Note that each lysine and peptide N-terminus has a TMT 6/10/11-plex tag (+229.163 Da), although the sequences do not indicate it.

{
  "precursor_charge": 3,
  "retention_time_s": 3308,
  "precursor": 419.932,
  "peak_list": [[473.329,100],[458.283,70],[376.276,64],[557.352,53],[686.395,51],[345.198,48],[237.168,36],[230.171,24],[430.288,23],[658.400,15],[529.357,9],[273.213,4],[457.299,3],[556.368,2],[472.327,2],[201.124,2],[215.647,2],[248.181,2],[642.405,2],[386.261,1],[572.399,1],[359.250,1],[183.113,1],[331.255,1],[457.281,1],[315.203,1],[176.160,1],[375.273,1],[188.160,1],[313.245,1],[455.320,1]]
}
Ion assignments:
- cleaved tag, 230.171
- y2++, 237.168
- b1+, 345.198
- y1-NH3+, 359.250
- y1+, 376.276
- a2+, 430.288
- y2-H2O+, 455.320
- y6++, 457.299
- b2+, 458.283
- y2+, 473.329
- a3+, 529.357
- b3+, 557.352
- y3+, 572.399
- a4+, 658.400
- b4+, 686.395
Leading candidate: DIVEVPK
Assignment confidence: 0.99
Modified residues: only the fixed ones
Elemental formula: C52[13C]8H102N10[15N]2O16
Bond coverage: 6 of 6
Protein match: NADH dehydrogenase (ubiquinone) 23 kDa subunit (ND-23, Q9VF27)
Residues: 35-41
Species: Drosophila melanogaster
Measured neutral mass: 1256.774 Da
Order not shown by the fragments: none

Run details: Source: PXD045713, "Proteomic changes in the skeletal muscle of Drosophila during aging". The sample was taken from Drosophila melanogaster. The sample: run type: fraction series; strain: w1118; material: thorax (skeletal muscle), male; mixed conditions: age 1 week and 8 weeks; fraction: 11. Cleavage enzyme: trypsin. Acquisition details: instrument Orbitrap Fusion, fragmentation HCD.